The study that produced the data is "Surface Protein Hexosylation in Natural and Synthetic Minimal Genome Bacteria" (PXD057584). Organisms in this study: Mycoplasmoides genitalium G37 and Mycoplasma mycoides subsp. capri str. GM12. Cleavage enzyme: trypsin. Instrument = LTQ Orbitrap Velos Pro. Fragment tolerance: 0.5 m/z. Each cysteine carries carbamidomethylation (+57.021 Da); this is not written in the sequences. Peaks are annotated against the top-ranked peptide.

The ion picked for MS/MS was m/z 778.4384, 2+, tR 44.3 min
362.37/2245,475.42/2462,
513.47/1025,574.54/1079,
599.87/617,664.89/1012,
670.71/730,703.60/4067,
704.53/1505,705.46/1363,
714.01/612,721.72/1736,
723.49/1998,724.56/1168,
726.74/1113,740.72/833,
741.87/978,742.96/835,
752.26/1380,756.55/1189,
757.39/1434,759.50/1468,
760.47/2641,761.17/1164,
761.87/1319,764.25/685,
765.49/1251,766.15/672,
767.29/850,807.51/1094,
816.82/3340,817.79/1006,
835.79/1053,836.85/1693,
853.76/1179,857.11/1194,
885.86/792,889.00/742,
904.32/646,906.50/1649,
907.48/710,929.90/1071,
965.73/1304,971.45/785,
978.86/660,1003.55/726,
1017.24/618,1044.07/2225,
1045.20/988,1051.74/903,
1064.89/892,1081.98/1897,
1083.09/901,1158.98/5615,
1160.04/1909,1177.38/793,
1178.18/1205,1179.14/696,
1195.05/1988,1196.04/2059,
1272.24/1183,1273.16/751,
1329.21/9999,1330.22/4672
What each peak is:
mz,ion
362.37,y3+
475.42,y4+
574.54,y5+
703.60,y6+
816.82,y7+
929.90,y8+
1044.07,y9+
1158.98,y10+
1329.21,y12+
721.72,y13++
513.47,b5+
740.72,b7+
853.76,b8+
1081.98,b10+
1195.05,b11+
835.79,b8-H2O+
836.85,b8-NH3+
965.73,b9-NH3+
1064.89,b10-NH3+
704.53,y6+ 13C
817.79,y7+ 13C
1045.20,y9+ 13C
1083.09,b10+ 13C
1160.04,y10+ 13C
1330.22,y12+ 13C
Matches:
* NIGIDNLIEVITNK: 99%
Formula: C68H118N18O23; Calculated mass: 1554.8617 Da; Precursor mass error: +0.3 ppm; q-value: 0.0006; Precursor neutral mass: 1554.862 Da